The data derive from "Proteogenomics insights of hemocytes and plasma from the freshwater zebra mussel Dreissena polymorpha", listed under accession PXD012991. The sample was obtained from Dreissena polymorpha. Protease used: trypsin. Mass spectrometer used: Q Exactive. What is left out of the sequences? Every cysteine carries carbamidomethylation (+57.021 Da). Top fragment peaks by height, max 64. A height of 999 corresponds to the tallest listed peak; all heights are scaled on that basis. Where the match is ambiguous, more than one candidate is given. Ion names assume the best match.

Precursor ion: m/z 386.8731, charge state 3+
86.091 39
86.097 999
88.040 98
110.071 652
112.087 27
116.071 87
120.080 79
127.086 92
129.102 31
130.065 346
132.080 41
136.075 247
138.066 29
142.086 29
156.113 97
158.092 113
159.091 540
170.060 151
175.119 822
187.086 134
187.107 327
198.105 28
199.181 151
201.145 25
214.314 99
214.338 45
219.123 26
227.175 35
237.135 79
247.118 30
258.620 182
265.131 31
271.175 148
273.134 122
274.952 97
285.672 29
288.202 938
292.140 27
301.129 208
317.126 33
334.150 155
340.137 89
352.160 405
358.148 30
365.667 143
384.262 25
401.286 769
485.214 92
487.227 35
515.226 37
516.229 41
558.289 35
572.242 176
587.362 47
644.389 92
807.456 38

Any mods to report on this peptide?
The answer is no.

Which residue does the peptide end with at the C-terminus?
Arginine, written R.

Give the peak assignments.
175.119 y1+ +R | 288.202 y2+ +I | 401.286 y3+ +L | 201.145 y3++ | 587.362 y4+ +W | 644.389 y5+ +G | 807.456 y6+ +Y | 352.160 b3+ +DVH | 515.226 b4+ +Y | 572.242 b5+ +G | 158.092 y1-NH3+ | 271.175 y2-NH3+ | 384.262 y3-NH3+ | 285.672 y4-NH3++ | 334.150 b3-H2O+ | 88.040 a1+ | 187.107 a2+ | 487.227 a4+ | 199.181 internal LI-CO | 227.175 internal LI | 237.135 internal VH | 273.134 internal HY-CO | 301.129 internal HY | 358.148 internal HYG | 86.097 imm L/I | 110.071 imm H | 112.087 imm R-NH3 | 136.075 imm Y | 159.091 imm W

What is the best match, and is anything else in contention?
* DVHYGWLIR, confident, 99%

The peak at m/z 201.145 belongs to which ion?
At m/z 201.145: y3++, corresponding to the last 3 residues (LIR), charge 2+.

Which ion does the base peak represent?
The signal at m/z 86.097 corresponds to imm L/I, namely the immonium ion of leucine or isoleucine.